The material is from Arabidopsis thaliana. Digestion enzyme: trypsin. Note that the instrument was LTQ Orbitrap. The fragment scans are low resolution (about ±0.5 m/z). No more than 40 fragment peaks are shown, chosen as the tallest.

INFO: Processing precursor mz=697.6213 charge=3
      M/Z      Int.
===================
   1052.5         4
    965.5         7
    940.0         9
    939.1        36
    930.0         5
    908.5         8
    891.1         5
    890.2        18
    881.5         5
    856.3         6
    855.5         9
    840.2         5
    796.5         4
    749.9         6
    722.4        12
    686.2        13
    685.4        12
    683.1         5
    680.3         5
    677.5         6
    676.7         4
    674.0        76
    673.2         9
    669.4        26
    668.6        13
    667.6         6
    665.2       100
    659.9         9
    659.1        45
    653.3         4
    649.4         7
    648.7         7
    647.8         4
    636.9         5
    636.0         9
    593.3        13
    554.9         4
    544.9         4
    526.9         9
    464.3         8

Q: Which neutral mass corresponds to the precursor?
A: Neutral mass: 2089.842 Da; formula: (m/z − 1.00728) × 3.

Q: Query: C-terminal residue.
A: Arginine, i.e. R.

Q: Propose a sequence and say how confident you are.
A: TLS[+79.9663]GNDKDQSGGEEETTSR - good, 85%; else TLSGNDKDQS[+79.9663]GGEEETTSR - speculative, 10%
The peaks do not settle the modification site.

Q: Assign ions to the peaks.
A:
464.3,y4
526.9,y10++
554.9,b10-H2O++
593.3,y5
665.2,precursor-H3PO4+++
685.4,b13++
722.4,y6
749.9,b14++
796.5,b7
855.5,y16++
890.2,y17-H3PO4++
908.5,y8
930.0,y17-H2O++
939.1,y17++
965.5,y9
1052.5,y10